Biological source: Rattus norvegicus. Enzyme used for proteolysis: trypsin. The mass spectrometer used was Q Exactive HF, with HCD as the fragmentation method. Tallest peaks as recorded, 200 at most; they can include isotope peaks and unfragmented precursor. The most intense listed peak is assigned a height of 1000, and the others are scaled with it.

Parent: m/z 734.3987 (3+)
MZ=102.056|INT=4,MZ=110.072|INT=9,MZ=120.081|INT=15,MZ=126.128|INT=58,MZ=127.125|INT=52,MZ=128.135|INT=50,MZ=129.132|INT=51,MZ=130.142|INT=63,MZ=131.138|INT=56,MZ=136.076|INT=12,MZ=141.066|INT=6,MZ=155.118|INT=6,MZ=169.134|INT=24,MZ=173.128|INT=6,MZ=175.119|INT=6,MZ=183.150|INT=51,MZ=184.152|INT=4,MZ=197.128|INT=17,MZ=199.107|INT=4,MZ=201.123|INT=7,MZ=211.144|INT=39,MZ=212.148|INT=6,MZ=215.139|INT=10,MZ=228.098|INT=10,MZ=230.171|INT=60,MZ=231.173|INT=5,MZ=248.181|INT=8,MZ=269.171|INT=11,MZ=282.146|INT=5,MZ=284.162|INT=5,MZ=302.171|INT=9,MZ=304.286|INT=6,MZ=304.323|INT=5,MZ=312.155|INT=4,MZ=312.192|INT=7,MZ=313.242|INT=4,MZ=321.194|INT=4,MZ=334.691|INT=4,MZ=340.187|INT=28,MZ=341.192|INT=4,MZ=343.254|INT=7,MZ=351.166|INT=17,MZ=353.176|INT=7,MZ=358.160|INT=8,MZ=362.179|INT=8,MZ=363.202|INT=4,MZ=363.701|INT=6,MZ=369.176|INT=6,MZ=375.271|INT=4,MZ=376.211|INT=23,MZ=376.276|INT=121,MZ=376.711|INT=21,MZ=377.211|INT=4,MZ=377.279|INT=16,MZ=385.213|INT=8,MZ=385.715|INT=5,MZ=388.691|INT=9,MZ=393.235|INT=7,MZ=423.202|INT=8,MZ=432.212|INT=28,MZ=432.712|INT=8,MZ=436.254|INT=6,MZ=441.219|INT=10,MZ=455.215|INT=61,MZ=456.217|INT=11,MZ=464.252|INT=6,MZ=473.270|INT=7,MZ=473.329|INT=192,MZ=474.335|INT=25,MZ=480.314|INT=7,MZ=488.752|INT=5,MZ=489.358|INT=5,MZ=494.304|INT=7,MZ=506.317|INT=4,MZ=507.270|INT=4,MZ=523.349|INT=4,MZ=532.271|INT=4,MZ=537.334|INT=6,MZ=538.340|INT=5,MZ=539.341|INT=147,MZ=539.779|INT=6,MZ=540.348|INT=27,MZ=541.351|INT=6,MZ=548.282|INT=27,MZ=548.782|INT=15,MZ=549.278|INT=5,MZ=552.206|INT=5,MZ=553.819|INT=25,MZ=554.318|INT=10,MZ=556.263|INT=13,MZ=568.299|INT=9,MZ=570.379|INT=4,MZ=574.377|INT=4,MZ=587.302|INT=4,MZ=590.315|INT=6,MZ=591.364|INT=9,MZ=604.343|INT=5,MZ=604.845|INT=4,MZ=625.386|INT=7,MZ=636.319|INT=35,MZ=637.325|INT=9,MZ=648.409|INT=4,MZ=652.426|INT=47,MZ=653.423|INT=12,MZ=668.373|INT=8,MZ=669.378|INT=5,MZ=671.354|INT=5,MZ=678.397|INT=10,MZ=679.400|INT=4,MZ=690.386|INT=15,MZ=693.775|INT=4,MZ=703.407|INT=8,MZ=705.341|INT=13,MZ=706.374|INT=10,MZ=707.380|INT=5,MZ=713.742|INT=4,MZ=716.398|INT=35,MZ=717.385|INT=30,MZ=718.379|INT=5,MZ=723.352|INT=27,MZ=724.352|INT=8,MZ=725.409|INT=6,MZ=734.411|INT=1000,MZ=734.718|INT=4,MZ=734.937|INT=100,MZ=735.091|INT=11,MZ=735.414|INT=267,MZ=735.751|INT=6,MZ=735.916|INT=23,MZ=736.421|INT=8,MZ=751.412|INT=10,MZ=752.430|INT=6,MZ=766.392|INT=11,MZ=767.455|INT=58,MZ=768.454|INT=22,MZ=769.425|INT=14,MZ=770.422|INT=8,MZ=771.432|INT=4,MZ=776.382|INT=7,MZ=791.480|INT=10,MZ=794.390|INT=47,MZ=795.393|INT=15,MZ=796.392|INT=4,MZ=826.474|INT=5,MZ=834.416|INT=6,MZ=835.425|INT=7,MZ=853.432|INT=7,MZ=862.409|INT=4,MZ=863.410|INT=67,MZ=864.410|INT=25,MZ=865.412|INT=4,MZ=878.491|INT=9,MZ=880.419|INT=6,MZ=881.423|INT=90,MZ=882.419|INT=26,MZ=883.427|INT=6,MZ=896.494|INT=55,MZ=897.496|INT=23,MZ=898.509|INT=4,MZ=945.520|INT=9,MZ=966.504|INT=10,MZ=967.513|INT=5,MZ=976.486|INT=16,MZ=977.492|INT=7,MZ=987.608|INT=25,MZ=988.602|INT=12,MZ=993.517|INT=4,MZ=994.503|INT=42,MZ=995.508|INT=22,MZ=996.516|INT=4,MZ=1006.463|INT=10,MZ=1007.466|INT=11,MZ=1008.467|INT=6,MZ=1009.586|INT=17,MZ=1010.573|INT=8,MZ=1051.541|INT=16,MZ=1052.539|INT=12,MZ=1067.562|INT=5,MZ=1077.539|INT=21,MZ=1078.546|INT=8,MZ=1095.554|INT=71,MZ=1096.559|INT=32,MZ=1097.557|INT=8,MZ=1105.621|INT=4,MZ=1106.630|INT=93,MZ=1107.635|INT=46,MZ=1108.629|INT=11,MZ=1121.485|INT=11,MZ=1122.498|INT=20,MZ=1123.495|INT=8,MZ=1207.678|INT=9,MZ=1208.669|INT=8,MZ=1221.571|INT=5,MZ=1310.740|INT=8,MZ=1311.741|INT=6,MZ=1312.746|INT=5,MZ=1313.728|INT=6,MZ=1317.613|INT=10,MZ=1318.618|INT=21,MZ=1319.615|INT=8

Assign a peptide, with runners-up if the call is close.
[+229.1629]-YGGESASITPLEDLYK[+229.1629]
Certainty: almost certain

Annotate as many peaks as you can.
mz,ion
376.276,y1
539.341,y2
652.426,y3
767.455,y4
896.494,y5
1009.586,y6
1106.630,y7
553.819,y7++
1207.678,y8
604.343,y8++
393.235,b1
636.319,b4
723.352,b5
794.390,b6
881.423,b7
994.503,b8
1095.554,b9
878.491,y5-H2O
705.341,b5-H2O
776.382,b6-H2O
863.410,b7-H2O
976.486,b8-H2O
1077.539,b9-H2O
766.392,a6
853.432,a7
1067.562,a9
173.128,internal SI-CO
183.150,internal PL-CO
197.128,internal IT-H2O
199.107,internal TP
201.123,internal SI
211.144,internal PL
215.139,internal IT
284.162,internal SIT-H2O
302.171,internal SIT
312.192,internal ITP
340.187,internal PLE
358.160,internal LED
455.215,internal PLED
568.299,internal PLEDL
102.056,imm(E)
136.076,imm(Y)
230.171,intact tag
126.128,reporter
127.125,reporter
128.135,reporter
129.132,reporter
130.142,reporter
131.138,reporter
184.152,internal PL-CO iso1
212.148,internal PL iso1
231.173,intact tag iso1
341.192,internal PLE iso1
377.279,y1 iso1
456.217,internal PLED iso1
540.348,y2 iso1
541.351,y2 iso2
554.318,y7++ iso1
604.845,y8++ iso1
637.325,b4 iso1
724.352,b5 iso1
768.454,y4 iso1
795.393,b6 iso1
796.392,b6 iso2
864.410,b7-H2O iso1
865.412,b7-H2O iso2
882.419,b7 iso1
883.427,b7 iso2
897.496,y5 iso1
977.492,b8-H2O iso1
995.508,b8 iso1
996.516,b8 iso2
1078.546,b9-H2O iso1
1096.559,b9 iso1
1097.557,b9 iso2
1107.635,y7 iso1
1108.629,y7 iso2

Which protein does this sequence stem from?
Rab GDP dissociation inhibitor beta (Gdi2, P50399), residues 39 to 54.